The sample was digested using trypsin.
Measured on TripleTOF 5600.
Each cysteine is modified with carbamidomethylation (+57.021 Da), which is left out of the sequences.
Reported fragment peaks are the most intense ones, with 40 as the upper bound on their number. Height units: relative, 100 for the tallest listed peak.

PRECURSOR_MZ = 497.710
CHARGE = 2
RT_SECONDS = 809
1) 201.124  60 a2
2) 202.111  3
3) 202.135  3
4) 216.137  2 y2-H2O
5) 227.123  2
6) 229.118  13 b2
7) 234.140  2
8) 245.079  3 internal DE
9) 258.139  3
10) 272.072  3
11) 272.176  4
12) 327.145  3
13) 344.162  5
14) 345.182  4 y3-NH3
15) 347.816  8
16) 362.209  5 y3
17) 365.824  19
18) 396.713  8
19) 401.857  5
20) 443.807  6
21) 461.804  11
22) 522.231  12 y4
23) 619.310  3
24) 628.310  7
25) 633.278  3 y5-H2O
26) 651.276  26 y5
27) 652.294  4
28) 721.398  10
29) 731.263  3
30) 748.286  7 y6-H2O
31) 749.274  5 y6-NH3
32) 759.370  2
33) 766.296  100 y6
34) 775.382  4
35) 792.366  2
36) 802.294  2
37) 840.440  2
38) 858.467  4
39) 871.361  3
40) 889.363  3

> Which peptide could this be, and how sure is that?
DLDECQSK
ID confidence: very high, 99%
Could also be: none

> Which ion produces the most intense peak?
At m/z 766.296: y6, corresponding to the last 6 residues (DECQSK), charge 1+.

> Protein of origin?
Fibrillin 1 (FBN1, A0A8K9X9E6), residues 2470 to 2477.